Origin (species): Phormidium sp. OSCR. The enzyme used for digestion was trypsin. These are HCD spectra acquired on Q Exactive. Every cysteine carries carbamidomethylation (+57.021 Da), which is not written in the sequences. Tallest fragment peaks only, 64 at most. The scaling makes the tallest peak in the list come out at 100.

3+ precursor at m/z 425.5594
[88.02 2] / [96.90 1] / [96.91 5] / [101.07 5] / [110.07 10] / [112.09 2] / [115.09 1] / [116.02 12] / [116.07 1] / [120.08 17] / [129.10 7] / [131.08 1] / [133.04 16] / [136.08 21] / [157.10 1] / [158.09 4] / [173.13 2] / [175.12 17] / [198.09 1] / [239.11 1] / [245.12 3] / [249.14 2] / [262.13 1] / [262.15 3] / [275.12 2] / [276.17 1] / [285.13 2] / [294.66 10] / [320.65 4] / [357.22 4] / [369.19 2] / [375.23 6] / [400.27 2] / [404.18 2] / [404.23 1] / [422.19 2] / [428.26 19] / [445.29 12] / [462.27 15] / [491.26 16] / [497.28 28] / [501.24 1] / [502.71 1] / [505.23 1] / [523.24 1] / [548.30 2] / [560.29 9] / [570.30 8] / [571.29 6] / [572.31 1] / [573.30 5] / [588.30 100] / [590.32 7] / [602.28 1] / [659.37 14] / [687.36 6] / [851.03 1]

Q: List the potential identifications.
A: RVTACVPSQTR (near certain)

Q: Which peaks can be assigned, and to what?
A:
mz,ion
175.12,y1
276.17,y2
404.23,y3
491.26,y4
588.30,y5
294.66,y5 2+
357.22,b3
428.26,b4
687.36,b6
158.09,y1-NH3
570.30,y5-H2O
571.29,y5-NH3
501.24,y9-H2O 2+
120.08,b2-NH3 2+
400.27,a4
659.37,a6
101.07,immonium Q
112.09,immonium R-NH3
133.04,immonium C(cam)